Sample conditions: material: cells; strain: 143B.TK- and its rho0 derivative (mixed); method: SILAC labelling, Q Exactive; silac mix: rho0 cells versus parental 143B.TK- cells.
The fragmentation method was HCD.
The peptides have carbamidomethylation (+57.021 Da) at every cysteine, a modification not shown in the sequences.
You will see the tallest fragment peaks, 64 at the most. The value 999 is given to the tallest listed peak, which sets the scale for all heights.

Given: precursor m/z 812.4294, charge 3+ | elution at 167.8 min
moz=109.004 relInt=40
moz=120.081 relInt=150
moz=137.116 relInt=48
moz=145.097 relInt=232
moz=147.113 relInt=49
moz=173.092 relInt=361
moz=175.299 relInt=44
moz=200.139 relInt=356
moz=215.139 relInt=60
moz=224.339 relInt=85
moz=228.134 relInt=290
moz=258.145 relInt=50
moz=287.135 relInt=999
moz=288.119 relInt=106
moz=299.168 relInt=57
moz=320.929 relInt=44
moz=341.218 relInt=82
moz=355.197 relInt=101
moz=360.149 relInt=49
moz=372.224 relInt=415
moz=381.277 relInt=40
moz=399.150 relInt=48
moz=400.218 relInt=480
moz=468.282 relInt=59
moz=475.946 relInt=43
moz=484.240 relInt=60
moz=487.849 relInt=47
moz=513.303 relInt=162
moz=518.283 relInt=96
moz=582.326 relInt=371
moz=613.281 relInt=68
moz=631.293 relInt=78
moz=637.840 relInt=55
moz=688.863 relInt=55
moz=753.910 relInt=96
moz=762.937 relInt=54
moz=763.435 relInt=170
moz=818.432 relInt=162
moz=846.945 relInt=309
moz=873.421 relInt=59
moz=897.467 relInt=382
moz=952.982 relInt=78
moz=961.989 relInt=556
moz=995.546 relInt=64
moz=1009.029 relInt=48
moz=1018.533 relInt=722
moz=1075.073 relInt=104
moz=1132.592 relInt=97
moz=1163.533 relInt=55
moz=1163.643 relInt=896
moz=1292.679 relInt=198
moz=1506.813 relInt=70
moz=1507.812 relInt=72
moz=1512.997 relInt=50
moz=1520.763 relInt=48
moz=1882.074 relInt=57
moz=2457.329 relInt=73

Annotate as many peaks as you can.
y1 +K = 147.113 | y4 +LEE = 518.283 | y9 = 995.546 | y11 +PA = 1163.643 | y11^2+ = 582.326 | y12 +E = 1292.679 | y14 +TL = 1506.813 | y14^2+ = 753.910 | y15^2+ +E = 818.432 | y16^2+ +G = 846.945 | y17^2+ +T = 897.467 | y18^2+ +E = 961.989 | y19^2+ +L = 1018.533 | y20^2+ +I = 1075.073 | b2 +TA = 173.092 | b3 +N = 287.135 | b4 +I = 400.218 | b5 +L = 513.303 | y2-18 = 258.145 | y12-18^2+ = 637.840 | y18-18^2+ = 952.982 | a2 = 145.097 | a4 = 372.224 | internal NI-28 = 200.139 | internal TL = 215.139 | internal NI = 228.134 | internal ETG = 288.119 | internal NIL = 341.218 | y14 isotope = 1507.812

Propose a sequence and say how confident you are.
1. TANILETGETLEPAGAHLVLEEK, probability 99%